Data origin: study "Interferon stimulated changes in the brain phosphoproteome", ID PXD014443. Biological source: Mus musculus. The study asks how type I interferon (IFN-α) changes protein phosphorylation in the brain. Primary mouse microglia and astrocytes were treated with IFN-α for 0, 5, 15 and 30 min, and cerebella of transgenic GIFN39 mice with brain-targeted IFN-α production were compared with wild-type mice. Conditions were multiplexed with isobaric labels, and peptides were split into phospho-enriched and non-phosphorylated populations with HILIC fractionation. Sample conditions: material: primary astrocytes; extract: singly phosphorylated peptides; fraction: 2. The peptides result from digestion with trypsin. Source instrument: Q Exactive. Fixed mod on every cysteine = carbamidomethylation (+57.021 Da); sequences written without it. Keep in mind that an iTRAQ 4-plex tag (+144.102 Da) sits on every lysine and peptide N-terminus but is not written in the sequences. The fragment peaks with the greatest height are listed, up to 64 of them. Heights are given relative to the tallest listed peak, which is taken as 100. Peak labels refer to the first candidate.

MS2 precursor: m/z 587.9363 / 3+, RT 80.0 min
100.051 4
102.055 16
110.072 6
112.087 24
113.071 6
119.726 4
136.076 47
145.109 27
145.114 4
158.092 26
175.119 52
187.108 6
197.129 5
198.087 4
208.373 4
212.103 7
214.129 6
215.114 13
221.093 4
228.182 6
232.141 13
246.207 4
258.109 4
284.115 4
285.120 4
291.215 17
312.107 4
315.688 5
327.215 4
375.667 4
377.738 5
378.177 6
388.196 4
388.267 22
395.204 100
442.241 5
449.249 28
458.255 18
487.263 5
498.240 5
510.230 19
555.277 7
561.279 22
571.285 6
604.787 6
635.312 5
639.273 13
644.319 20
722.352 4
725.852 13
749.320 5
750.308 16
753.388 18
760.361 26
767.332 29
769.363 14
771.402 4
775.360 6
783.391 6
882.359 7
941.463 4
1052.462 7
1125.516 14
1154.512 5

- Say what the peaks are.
  175.12 is y(1) +R, 232.14 is y(2) +G, 395.20 is y(3) +Y, 510.23 is y(4) +D, 639.27 is y(5) +E, 767.33 is y(6) +Q, 882.36 is y(7) +D, 1052.46 is y(9) +GL, 604.79 is y(10)^2+ +R, 725.85 is y(12)^2+ +LE, 312.11 is b(1) +S[Phospho], 498.24 is b(7)^2+, 158.09 is y(1)-NH3, 214.13 is y(2)-H2O, 215.11 is y(2)-NH3, 378.18 is y(3)-NH3, 749.32 is y(6)-H2O, 750.31 is y(6)-NH3, 327.22 is b(2)-H3PO4, 375.67 is b(5)-NH3^2+, 449.25 is b(7)-H3PO4^2+, 635.31 is b(10)-H3PO4^2+, 284.12 is a(1), 555.28 is precursor-H3PO4^3+, 221.09 is internal YG, 258.11 is internal QE, 442.24 is internal RGLD, 102.06 is immonium E, 112.09 is immonium R-NH3, 136.08 is immonium Y, 145.11 is cleaved tag

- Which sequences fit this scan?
  S[Phospho]LERGLDQEDYGR (secure, 99%)

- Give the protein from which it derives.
  Tight junction protein 2 (Tjp2, Q9Z0U1), residues 173 to 185.

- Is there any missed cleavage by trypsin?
  1, located after R4.